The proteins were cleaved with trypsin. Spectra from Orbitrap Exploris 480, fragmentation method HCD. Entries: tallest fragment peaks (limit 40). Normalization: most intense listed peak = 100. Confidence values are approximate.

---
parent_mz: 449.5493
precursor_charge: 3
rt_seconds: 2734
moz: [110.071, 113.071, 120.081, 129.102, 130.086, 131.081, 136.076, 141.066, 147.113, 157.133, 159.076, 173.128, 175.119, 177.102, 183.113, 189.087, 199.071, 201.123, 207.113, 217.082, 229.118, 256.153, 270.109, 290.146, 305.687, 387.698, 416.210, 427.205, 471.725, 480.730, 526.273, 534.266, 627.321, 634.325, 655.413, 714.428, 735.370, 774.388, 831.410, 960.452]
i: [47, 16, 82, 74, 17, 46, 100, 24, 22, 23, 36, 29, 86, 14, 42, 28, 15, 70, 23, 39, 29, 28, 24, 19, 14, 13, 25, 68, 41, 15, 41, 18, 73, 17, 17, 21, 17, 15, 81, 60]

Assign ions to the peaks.
y1 175.119 | y2 290.146 | y3 427.205 | y4 526.273 | y5 627.321 | y6 774.388 | y6²⁺ 387.698 | y7 831.410 | y7²⁺ 416.210 | y8 960.452 | y8²⁺ 480.730 | b2 159.076 | y8-H2O²⁺ 471.725 | b2-H2O 141.066 | b3-H2O 270.109 | a2 131.081 | internal TV-CO 173.128 | internal TV-H2O 183.113 | internal SE-CO 189.087 | internal SE-H2O 199.071 | internal TV 201.123 | internal SE 217.082 | internal EV 229.118 | immonium H 110.071 | immonium F 120.081

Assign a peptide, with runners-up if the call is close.
ASEVEGFTVHDR, 99%

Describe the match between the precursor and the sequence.
The m/z should be 449.5494 in theory, so the error is -0.1 ppm.

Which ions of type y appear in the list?
y1, y2, y3, y4, y5, y6, y7 and y8.

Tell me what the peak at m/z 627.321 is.
Peak m/z 627.321 -> y5: the last 5 residues (TVHDR), charge 1+.